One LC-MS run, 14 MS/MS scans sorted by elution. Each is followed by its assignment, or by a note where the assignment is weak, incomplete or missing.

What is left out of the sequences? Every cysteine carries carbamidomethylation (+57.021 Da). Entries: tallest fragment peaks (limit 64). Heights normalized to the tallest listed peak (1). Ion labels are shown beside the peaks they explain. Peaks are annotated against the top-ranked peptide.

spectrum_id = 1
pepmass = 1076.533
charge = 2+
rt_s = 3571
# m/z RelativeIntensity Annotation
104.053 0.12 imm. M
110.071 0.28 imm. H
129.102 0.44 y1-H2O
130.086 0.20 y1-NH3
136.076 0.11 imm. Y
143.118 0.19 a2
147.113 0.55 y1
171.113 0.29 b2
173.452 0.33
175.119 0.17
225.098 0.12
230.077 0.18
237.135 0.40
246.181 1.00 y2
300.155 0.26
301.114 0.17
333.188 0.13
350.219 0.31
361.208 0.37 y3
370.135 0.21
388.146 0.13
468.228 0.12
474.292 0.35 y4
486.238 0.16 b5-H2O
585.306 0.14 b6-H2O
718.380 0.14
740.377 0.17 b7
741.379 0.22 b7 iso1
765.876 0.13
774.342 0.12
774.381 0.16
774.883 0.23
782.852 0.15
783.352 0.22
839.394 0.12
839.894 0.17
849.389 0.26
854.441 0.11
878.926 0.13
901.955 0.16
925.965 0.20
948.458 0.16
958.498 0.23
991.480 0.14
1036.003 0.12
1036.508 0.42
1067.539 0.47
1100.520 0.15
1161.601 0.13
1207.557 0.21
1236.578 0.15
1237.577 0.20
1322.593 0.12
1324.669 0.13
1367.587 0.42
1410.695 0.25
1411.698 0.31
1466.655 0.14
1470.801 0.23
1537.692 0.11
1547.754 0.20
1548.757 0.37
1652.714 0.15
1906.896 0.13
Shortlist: {"GLMTTVHSYTN(+0.98)DQNILDVK isolated at M+2": "30%", "GLMTTVHSYTNDQ(+0.98)NILDVK isolated at M+2": "30%", "GLMTTVHSYTNDQN(+0.98)ILDVK isolated at M+2": "20%"}
Measured neutral mass: 2151.051 Da (M+2 peak)

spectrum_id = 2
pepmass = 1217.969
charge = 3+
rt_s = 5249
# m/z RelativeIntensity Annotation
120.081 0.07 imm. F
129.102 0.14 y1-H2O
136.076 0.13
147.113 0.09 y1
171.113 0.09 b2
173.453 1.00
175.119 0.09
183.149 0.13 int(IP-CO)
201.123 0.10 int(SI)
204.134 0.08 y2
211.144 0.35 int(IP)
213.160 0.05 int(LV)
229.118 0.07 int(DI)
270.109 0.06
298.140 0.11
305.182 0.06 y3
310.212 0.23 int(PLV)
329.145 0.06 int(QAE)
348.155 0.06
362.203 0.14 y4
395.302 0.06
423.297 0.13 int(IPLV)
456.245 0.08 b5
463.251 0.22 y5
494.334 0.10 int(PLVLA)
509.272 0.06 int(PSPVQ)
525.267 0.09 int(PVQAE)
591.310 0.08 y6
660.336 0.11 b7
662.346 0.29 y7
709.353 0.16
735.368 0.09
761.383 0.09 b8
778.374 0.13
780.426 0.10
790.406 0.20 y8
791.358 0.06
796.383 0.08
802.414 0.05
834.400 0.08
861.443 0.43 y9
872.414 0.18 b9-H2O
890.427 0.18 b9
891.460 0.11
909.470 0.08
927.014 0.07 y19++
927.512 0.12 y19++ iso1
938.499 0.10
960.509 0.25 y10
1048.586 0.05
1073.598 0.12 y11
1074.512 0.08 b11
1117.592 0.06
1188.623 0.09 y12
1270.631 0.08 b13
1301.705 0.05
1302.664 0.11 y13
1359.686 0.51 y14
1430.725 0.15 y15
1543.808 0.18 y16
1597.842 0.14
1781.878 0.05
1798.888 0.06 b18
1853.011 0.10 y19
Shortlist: {"AVVDAGFTEPSPVQAESIPLVLAGNDIVAQAQTGTGK isolated at M+1": "99%"}
Modifications: none
Chemical formula: C160H260N42O55
Measured neutral mass: 3650.885 Da (M+1 peak)

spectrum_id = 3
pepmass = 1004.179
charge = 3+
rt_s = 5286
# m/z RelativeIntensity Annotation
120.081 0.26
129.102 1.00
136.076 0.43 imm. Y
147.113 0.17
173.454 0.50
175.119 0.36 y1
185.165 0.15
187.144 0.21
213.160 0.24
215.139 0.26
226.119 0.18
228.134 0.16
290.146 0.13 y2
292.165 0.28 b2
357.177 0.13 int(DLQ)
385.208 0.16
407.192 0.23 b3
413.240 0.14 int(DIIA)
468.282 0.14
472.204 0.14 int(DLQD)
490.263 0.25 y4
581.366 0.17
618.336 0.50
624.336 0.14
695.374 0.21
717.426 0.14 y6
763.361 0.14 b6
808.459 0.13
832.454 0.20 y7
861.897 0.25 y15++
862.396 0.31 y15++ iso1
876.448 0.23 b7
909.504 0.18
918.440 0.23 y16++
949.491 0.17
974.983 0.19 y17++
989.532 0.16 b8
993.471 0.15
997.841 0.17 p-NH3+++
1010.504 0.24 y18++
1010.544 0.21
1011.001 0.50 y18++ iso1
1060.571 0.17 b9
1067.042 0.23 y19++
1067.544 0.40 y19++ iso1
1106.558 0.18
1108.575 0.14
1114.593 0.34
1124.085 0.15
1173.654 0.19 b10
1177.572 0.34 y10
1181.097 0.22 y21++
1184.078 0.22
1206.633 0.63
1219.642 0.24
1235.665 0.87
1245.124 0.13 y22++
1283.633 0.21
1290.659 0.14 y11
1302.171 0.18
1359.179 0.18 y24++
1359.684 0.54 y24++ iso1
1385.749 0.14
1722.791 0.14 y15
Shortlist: {"YKDLQDIIAILGMDELSEEDKVTVDR isolated at M+2": "99%"}
Modifications: none
Chemical formula: C130H214N32O47S
Measured neutral mass: 3009.515 Da (M+2 peak)

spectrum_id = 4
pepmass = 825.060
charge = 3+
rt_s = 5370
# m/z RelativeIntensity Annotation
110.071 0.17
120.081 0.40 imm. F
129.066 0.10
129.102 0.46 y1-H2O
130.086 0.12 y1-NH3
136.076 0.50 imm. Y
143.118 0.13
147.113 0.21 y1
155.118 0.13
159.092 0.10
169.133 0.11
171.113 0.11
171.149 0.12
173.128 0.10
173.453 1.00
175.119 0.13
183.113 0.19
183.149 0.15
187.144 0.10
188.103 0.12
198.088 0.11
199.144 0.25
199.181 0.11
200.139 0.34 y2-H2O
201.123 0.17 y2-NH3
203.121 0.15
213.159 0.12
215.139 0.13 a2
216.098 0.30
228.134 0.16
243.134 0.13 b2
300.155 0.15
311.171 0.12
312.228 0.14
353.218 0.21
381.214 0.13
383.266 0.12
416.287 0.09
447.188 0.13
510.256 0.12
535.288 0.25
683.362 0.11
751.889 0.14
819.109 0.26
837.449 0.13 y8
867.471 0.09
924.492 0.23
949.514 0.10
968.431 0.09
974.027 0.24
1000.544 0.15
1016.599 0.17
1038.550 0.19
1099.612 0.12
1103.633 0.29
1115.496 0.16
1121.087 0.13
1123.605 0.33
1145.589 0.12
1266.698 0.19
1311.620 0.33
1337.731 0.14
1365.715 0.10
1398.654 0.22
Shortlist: {"EIIAN(+0.98)YDTEIEDDLSSAFINAK isolated at M+1": "50%"}
Measured neutral mass: 2472.158 Da (M+1 peak)

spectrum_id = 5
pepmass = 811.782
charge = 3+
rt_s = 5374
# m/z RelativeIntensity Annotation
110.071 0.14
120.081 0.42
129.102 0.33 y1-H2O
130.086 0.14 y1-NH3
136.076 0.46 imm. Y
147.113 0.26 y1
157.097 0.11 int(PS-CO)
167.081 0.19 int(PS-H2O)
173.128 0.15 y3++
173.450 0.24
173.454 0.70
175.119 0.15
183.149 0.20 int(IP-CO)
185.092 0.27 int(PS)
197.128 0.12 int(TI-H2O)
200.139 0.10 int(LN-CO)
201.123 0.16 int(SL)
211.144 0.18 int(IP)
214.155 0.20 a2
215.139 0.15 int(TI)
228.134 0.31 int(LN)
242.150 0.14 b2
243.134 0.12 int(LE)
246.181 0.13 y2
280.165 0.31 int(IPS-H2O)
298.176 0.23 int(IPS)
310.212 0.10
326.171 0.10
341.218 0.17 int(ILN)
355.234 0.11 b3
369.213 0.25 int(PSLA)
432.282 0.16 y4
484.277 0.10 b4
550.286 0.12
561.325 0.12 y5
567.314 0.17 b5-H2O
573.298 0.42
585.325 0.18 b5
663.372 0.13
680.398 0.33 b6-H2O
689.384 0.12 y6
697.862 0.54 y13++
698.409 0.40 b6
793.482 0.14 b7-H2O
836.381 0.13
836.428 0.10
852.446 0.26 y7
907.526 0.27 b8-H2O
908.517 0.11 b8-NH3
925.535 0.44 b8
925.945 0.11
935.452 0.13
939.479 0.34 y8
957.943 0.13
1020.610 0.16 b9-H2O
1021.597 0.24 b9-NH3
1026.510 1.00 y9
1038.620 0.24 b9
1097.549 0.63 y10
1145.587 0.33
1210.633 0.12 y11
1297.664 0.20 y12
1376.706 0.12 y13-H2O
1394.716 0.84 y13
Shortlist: {"QILETILNIPSLASSYQESVVK isolated at M+1": "99%"}
Modifications: none
Chemical formula: C109H182N26O36
Measured neutral mass: 2432.324 Da (M+1 peak)

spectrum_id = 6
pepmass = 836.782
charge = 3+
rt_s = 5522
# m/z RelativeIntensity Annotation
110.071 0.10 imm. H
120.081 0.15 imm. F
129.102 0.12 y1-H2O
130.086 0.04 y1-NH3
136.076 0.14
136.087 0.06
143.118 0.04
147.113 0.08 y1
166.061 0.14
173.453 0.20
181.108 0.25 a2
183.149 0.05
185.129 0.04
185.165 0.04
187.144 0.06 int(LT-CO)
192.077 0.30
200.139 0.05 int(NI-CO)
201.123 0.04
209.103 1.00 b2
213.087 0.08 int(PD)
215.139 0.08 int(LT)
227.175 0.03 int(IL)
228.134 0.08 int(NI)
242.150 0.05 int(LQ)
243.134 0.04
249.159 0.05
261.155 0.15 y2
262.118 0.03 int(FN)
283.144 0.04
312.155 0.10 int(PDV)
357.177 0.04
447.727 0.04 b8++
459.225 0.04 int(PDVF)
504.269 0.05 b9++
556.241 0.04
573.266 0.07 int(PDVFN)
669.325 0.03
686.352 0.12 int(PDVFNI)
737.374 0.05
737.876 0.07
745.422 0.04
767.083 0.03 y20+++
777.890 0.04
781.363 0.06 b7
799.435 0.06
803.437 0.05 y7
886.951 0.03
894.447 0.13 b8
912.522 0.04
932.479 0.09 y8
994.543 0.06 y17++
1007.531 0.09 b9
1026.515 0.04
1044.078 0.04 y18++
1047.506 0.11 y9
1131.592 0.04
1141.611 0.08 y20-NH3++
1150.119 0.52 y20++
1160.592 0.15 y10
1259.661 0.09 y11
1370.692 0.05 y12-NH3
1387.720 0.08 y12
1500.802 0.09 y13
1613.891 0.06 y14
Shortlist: {"AHPDVFNILLQVLDEGRLTDNK isolated at M+1": "99%"}
Modifications: none
Chemical formula: C111H179N31O35
Measured neutral mass: 2507.324 Da (M+1 peak)

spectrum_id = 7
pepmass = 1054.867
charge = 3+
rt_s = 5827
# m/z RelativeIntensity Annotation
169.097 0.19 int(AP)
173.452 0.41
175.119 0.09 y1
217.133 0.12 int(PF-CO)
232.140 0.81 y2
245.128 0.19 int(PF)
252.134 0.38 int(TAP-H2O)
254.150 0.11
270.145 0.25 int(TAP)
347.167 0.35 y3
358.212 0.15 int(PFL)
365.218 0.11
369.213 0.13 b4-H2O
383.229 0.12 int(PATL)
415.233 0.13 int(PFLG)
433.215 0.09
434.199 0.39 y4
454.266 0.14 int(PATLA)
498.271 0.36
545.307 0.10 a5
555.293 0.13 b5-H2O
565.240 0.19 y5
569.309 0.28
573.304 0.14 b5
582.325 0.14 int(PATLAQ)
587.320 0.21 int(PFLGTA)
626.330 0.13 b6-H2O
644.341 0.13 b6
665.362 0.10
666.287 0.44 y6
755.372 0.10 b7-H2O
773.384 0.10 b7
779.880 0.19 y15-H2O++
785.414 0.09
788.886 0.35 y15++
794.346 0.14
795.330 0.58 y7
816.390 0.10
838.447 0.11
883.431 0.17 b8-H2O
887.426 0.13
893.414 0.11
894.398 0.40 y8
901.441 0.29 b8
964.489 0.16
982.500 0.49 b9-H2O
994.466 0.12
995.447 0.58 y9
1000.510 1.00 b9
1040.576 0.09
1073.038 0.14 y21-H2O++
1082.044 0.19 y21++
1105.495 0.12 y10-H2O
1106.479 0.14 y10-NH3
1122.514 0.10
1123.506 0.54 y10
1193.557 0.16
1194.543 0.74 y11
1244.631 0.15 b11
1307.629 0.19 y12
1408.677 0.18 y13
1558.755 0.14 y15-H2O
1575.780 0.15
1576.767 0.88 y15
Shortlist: {"LATTWAEQVPFLGTAPATLAQTVETMSN(+0.98)GR": "99%"}
Modifications: deamidation on N28
Chemical formula: C139H220N36O46S
Measured neutral mass: 3161.579 Da

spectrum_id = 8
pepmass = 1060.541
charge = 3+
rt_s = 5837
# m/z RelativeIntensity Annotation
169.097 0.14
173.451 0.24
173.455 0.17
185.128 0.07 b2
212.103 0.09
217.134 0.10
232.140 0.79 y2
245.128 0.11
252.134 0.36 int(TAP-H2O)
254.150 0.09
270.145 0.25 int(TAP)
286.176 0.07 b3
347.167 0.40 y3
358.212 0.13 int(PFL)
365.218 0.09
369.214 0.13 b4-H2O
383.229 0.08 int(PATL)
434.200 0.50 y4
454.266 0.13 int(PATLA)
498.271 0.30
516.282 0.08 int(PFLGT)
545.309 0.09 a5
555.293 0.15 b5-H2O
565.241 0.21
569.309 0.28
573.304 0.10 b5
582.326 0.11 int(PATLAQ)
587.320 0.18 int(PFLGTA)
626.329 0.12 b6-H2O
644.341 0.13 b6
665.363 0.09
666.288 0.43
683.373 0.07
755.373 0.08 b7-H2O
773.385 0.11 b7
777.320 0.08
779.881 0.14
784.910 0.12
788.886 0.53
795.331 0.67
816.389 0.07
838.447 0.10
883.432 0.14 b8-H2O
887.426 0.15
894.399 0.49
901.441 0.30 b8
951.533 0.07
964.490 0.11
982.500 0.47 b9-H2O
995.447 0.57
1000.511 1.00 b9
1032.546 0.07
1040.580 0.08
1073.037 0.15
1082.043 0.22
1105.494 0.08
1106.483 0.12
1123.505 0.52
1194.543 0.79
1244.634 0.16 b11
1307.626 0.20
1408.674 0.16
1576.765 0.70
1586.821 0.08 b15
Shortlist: {"LATTWAEQVPFLGTAPATLAQTVETM(+15.99)SN(+0.98)GR isolated at M+1": "90%"}
Modifications: oxidation on M26 and deamidation on N28
Chemical formula: C139H220N36O47S
Measured neutral mass: 3178.601 Da (M+1 peak)

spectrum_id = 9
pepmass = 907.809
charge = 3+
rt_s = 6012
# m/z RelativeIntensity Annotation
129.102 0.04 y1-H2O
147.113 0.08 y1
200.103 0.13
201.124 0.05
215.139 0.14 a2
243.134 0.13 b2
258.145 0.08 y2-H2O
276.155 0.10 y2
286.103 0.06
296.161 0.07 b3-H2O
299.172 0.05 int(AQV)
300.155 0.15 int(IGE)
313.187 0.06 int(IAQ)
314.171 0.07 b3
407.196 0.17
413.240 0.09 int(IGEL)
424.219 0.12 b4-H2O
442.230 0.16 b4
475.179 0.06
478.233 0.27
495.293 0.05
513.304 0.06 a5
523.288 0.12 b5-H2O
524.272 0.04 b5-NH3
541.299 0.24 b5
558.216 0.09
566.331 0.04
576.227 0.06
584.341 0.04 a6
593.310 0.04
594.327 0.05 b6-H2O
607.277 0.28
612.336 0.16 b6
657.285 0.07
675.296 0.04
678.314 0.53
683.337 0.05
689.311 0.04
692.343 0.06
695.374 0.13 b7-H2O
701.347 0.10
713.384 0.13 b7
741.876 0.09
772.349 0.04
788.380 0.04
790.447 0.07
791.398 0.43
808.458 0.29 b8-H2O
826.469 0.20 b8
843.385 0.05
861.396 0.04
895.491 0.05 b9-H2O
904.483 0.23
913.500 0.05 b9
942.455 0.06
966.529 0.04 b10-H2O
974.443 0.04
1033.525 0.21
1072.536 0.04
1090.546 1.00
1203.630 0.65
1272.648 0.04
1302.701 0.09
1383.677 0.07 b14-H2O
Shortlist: {"EIAQVATISANSDTVIGELIAEAM(+15.99)EK isolated at M+2": "90%"}
Modifications: oxidation on M24
Chemical formula: C115H195N29O44S
Measured neutral mass: 2720.405 Da (M+2 peak)

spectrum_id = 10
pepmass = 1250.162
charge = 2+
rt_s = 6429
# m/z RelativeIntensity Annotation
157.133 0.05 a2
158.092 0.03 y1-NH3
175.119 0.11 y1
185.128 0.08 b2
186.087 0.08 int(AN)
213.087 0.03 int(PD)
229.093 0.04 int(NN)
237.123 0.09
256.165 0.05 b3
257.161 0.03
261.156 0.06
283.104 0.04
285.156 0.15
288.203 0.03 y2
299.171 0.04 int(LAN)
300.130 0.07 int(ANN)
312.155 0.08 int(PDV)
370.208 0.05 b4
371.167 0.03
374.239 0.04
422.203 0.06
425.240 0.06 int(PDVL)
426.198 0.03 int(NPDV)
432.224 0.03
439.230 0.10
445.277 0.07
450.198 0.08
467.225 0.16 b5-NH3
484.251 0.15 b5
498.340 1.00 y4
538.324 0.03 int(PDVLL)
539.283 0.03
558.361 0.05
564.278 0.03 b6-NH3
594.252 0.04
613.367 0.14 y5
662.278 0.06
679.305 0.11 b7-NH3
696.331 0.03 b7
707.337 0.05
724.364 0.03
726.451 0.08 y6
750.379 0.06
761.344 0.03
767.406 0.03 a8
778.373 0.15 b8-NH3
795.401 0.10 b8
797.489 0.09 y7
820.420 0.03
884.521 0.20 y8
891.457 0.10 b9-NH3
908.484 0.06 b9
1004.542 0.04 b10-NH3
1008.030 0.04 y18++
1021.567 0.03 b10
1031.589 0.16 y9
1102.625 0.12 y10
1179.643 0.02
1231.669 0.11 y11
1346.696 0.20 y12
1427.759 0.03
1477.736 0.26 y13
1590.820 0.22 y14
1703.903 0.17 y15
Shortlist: {"ALANNPDVLLMDEAFSALDPLIR isolated at M+1": "90%"}
Modifications: none
Chemical formula: C111H180N28O35S
Measured neutral mass: 2498.309 Da (M+1 peak)

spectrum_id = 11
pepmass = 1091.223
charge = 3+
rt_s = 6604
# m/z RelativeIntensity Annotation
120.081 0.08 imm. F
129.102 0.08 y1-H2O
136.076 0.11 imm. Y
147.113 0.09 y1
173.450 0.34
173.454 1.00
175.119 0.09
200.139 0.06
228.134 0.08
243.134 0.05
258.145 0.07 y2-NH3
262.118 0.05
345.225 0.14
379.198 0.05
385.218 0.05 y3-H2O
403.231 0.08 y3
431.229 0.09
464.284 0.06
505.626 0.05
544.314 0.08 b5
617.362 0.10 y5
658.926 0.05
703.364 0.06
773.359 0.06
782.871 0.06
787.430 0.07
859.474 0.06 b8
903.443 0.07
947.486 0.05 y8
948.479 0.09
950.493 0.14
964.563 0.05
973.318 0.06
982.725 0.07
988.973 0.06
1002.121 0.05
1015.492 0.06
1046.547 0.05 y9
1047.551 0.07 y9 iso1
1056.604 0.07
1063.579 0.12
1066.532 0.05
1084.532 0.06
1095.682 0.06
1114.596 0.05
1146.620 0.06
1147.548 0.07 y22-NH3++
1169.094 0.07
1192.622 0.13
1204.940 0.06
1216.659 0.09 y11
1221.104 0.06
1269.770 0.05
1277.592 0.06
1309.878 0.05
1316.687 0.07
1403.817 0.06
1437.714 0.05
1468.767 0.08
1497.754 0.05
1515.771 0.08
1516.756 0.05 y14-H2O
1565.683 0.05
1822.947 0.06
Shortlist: {"ALPVYAIMTLAATGSEM(+15.99)NGFAVVTNDTIQQK isolated at M+1": "80%", "ALPVYAIM(+15.99)TLAATGSEMNGFAVVTNDTIQQK isolated at M+1": "10%"}
Positional isomers that this scan does not fully resolve.
Measured neutral mass: 3270.647 Da (M+1 peak)

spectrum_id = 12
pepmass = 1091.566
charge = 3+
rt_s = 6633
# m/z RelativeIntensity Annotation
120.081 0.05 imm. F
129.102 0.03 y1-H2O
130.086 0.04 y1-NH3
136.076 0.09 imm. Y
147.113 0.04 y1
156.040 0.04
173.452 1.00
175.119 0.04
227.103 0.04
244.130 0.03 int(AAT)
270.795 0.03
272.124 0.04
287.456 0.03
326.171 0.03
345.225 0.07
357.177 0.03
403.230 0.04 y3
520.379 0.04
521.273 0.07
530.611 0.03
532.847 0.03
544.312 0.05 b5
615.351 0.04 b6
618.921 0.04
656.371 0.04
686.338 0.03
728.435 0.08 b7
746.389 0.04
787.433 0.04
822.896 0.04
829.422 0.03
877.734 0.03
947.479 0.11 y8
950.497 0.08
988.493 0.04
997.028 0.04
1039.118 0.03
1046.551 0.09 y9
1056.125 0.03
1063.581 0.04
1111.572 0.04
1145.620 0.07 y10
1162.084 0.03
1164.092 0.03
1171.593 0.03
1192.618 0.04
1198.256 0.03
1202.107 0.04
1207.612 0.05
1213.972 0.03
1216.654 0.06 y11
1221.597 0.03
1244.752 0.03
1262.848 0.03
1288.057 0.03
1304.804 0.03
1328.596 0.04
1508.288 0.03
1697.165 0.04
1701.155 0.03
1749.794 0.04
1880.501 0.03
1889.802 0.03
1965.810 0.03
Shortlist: {"ALPVYAIMTLAATGSEM(+15.99)NGFAVVTNDTIQQK isolated at M+2": "40%", "ALPVYAIM(+15.99)TLAATGSEMNGFAVVTNDTIQQK isolated at M+2": "35%", "ALPVYAIMTLAATGSEM(+15.99)N(+0.98)GFAVVTNDTIQQK isolated at M+1": "15%"}
Measured neutral mass: 3271.676 Da (M+2 peak)

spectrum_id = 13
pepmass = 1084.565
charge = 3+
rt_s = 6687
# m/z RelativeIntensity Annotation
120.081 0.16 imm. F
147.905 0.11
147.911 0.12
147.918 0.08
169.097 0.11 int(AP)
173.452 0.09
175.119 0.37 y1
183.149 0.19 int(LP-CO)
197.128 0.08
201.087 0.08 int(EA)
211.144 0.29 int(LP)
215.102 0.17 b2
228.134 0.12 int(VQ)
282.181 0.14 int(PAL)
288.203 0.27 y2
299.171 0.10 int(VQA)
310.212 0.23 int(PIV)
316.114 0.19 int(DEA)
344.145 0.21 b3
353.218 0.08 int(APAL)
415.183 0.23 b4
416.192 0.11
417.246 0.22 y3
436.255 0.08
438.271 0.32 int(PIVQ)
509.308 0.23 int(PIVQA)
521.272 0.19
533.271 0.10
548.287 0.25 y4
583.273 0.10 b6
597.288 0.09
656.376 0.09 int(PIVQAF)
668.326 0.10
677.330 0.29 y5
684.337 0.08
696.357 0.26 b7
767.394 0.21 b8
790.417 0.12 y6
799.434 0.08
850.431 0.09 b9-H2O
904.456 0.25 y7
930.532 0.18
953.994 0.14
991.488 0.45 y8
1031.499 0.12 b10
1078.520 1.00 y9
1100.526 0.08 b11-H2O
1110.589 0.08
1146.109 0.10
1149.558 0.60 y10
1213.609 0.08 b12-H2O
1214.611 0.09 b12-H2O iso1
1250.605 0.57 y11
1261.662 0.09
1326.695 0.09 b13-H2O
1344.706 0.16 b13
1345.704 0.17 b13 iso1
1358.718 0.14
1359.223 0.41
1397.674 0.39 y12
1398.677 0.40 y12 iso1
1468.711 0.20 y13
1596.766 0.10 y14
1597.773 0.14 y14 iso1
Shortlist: {"VDEAPALATYSLLPIVQAFTASSNIEMEIR isolated at M+2": "95%"}
Modifications: none
Chemical formula: C145H233N35O47S
Measured neutral mass: 3250.673 Da (M+2 peak)

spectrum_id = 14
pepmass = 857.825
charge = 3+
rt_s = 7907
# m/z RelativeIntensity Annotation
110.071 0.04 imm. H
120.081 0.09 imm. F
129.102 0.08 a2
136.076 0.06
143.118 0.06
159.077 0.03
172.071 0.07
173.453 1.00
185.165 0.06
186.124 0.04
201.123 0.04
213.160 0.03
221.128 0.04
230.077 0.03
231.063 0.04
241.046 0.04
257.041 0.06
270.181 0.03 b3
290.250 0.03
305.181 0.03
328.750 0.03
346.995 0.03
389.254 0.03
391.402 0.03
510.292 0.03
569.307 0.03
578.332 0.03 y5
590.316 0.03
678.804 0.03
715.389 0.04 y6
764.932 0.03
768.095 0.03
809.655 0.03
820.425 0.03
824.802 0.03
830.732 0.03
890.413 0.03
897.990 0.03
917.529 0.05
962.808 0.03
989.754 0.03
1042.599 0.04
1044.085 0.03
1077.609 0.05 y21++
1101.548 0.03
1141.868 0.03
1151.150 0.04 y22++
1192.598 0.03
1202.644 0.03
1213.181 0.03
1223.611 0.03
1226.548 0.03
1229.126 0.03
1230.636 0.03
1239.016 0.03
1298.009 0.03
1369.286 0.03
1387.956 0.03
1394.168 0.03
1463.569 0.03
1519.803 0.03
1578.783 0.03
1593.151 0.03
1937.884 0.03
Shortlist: {"VGLFGGAGVGKTVIIMELIHNVAFK isolated at M+1": "60%"}
Measured neutral mass: 2570.453 Da (M+1 peak)

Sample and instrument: Species in the dataset: Sulfurospirillum multivorans and Sulfurospirillum cavolei NBRC 109482. Cells lysed by bead mill; crude extract run briefly into SDS gel, band excised, reduced, alkylated, trypsin digested, ZipTip desalted; nano-LC C18 90 min gradient, Orbitrap Fusion DDA with HCD. The sample: material: cells; extract: crude extract, short SDS gel cleanup. The digest was prepared with trypsin. Spectra were acquired by HCD fragmentation; the instrument was Orbitrap Fusion.